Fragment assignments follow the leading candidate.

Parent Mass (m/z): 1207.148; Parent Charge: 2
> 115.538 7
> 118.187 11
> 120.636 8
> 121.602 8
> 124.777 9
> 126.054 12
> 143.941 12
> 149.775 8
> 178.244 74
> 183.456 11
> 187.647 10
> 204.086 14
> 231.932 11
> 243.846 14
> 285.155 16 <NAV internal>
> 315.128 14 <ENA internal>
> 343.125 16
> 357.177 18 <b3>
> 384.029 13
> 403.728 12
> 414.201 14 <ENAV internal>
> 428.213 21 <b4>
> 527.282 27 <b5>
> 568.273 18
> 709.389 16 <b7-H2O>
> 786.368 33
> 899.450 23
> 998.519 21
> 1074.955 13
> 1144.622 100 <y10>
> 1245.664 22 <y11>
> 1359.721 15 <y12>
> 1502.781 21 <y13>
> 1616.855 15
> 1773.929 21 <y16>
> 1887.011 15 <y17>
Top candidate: IENAVLSALE[Methyl]NTPPELYADIVK
ID confidence: 0.40
Measured neutral mass: 2412.281 Da

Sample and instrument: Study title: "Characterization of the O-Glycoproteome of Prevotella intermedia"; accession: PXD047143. The sample analysed here came from Prevotella intermedia ATCC 25611 = DSM 20706. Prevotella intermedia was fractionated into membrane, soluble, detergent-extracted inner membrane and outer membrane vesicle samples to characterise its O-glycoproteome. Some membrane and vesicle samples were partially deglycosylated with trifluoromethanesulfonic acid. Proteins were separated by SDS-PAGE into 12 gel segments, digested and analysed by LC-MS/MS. Experimental condition: strain: ATCC 25611. The proteins had been digested by trypsin. Measurements were performed with Orbitrap Fusion Lumos as the instrument.